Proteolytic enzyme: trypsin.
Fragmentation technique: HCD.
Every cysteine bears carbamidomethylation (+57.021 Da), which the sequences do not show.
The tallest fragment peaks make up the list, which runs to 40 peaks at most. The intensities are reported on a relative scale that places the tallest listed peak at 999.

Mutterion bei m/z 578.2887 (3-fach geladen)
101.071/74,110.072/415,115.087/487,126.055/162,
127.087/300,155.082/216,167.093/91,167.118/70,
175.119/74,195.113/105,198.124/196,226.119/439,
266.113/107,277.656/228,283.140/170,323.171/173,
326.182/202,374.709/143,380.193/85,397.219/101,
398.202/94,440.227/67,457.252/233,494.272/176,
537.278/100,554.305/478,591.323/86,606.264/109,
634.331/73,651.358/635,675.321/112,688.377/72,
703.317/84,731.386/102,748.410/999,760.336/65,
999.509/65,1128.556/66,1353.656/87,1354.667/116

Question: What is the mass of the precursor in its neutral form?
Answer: Taking the proton mass 1.00728 off the m/z and then multiplying by 3 gives 1731.844 Da.

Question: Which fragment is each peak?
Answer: {"175.119": "y1", "457.252": "y4", "554.305": "y5", "277.656": "y5^2+", "651.358": "y6", "326.182": "y6^2+", "748.410": "y7", "374.709": "y7^2+", "999.509": "y10", "1128.556": "y11", "1353.656": "y13", "226.119": "b2", "283.140": "b3", "380.193": "b4", "440.227": "y4-NH3", "537.278": "y5-NH3", "634.331": "y6-NH3", "731.386": "y7-NH3", "266.113": "b3-NH3", "198.124": "a2", "127.087": "internal GP-CO", "155.082": "internal GP", "167.118": "internal PP-CO", "195.113": "internal PP", "323.171": "internal PPQ", "606.264": "internal PQQ[Deamidated]GGH", "101.071": "immonium Q", "110.072": "immonium H", "1354.667": "y13 13C"}

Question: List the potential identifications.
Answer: PQGPPQQ[Deamidated]GGHPPPPQGR
ID confidence: 90%
Alternative assignments: PQGPPQ[Deamidated]QGGHPPPPQGR (confidence 5%)